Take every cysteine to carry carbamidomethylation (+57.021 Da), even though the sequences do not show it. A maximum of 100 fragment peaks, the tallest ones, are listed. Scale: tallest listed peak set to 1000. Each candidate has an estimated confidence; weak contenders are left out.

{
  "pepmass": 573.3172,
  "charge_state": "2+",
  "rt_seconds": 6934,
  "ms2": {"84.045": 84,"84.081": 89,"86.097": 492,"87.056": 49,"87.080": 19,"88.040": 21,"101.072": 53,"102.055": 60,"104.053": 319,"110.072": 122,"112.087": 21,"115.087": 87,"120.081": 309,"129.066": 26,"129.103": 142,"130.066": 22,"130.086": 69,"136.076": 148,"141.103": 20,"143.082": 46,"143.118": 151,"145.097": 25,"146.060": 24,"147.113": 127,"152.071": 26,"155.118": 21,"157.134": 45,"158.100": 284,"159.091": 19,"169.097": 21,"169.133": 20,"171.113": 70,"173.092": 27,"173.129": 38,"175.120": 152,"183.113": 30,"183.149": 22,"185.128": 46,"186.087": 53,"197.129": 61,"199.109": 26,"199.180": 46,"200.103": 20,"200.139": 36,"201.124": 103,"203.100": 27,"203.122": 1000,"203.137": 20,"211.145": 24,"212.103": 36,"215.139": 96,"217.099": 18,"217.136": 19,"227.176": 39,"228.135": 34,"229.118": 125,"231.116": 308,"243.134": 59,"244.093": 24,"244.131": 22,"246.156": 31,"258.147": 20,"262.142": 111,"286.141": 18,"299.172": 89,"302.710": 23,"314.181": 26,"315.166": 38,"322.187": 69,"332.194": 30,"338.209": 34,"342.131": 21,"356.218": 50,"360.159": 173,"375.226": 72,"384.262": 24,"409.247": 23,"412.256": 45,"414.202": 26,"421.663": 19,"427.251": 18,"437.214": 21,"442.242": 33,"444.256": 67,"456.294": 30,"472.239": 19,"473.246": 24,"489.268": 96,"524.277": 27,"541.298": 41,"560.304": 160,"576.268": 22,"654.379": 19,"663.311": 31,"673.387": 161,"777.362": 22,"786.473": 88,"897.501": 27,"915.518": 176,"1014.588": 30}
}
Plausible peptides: {"MVEILANIDK": "99%"}
Modified residues: none
Elemental formula: C50H88N12O16S
Mass error: +3.2 ppm
Explained intensity: 64%
Bond coverage: 9 of 9
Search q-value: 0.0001
Organism: Caenorhabditis elegans
Observed mass: 1144.620 Da
Order not fixed by the main ion series: none
Annotation: 147.11 y1+ | 262.14 y2+ | 375.23 y3+ | 489.27 y4+ | 560.30 y5+ | 673.39 y6+ | 786.47 y7+ | 915.52 y8+ | 1014.59 y9+ | 231.12 b2+ | 360.16 b3+ | 473.25 b4+ | 129.10 y1-H2O+ | 130.09 y1-NH3+ | 244.13 y2-H2O+ | 472.24 y4-NH3+ | 897.50 y8-H2O+ | 203.12 a2+ | 157.13 LA-CO internal | 185.13 LA internal | 186.09 AN internal | 199.18 IL-CO internal | 200.14 NI-CO internal | 201.12 VE-CO internal | 215.14 EI-CO internal | 227.18 IL internal | 228.14 NI internal | 229.12 VE internal | 243.13 EI internal | 299.17 LAN internal | 338.21 EIL-H2O internal | 356.22 EIL internal | 412.26 ILAN internal | 414.20 ANID internal | 84.05 Imm-E-H2O | 84.08 Imm-K-NH3 | 86.10 Imm-L/I | 87.06 Imm-N | 88.04 Imm-D | 102.06 Imm-E | 104.05 Imm-M

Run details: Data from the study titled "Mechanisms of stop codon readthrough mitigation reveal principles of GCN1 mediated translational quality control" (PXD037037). Organisms in this study: Caenorhabditis elegans and Homo sapiens. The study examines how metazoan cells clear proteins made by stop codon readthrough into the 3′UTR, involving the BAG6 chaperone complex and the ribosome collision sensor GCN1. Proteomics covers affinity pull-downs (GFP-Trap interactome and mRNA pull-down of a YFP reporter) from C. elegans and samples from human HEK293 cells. Protease used: trypsin. Recorded with HCD fragmentation (instrument: Q Exactive HF).